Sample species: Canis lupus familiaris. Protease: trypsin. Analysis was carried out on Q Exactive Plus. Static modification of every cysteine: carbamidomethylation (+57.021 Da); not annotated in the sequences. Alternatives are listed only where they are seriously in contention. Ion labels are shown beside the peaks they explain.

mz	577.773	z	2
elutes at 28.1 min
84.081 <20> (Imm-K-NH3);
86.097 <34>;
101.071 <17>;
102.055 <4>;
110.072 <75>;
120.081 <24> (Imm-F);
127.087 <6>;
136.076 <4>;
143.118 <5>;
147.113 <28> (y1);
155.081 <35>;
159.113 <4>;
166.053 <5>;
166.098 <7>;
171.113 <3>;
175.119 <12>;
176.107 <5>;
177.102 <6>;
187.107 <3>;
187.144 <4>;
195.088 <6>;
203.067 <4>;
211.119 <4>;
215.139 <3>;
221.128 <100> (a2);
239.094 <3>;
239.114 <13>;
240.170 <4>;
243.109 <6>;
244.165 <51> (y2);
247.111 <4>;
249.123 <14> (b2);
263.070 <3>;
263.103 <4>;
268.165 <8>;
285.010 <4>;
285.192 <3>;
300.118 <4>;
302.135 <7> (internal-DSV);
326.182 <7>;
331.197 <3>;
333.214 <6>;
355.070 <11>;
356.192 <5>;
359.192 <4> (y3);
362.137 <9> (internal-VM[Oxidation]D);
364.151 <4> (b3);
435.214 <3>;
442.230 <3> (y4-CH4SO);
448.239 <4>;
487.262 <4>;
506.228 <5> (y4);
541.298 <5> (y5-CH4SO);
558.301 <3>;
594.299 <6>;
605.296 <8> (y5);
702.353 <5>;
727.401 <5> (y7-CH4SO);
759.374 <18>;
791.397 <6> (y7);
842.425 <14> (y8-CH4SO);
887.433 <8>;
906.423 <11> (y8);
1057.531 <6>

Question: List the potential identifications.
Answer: TFDSVVM[Oxidation]DPK [near certain]

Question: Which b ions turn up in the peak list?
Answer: b2 and b3.